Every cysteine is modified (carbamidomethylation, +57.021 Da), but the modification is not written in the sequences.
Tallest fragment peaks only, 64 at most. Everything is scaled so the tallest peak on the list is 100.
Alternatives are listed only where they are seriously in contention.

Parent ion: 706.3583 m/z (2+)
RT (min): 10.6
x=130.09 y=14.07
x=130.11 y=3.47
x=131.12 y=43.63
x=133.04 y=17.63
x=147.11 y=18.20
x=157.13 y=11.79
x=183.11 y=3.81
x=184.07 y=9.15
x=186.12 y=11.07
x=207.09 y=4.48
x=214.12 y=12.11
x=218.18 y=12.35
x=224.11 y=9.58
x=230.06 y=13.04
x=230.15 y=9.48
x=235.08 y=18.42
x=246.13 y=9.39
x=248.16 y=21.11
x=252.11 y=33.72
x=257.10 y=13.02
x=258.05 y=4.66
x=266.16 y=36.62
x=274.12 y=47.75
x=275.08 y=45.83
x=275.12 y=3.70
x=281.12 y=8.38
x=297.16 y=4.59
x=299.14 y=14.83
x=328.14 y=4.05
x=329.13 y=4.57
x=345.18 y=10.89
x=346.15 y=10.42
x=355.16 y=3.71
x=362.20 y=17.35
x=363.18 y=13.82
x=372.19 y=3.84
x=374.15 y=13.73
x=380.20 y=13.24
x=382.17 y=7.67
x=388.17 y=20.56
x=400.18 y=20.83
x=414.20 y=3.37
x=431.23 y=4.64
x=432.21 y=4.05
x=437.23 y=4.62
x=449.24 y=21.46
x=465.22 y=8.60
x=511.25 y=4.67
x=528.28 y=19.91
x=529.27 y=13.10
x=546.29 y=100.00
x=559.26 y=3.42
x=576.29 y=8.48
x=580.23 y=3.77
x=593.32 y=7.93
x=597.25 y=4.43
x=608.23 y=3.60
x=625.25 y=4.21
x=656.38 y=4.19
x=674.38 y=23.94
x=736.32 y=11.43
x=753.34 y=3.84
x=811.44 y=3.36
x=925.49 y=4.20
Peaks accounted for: 147.11 y1, 248.16 y2, 362.20 y3, 449.24 y4, 546.29 y5, 674.38 y6, 811.44 y7, 925.49 y8, 274.12 b2, 388.17 b3, 130.09 y1-NH3, 230.15 y2-H2O, 345.18 y3-NH3, 431.23 y4-H2O, 432.21 y4-NH3, 528.28 y5-H2O, 529.27 y5-NH3, 656.38 y6-H2O, 246.13 a2, 186.12 int NV-CO, 214.12 int NV, 224.11 int NH-CO, 252.11 int NH, 266.16 int HK, 275.08 int CN, 281.12 int PSN-H2O, 299.14 int PSN, 374.15 int CNV, 380.20 int NHK, 400.18 int PSNT, 465.22 int NVNH, 133.04 imm(C(cam))
Plausible peptides:
1. ICNVNHKPSNTK | very high
PTMs: only the fixed ones
Bonds covered: 10 of 11
Neutral mass: 1410.702 Da
Residues the ladder does not order: I1-C2

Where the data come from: The sample analysed here came from Homo sapiens. Experimental condition: material: aqueous humor; method: label-free shotgun LC-MS/MS, Q Exactive. Note that fragmentation was by HCD.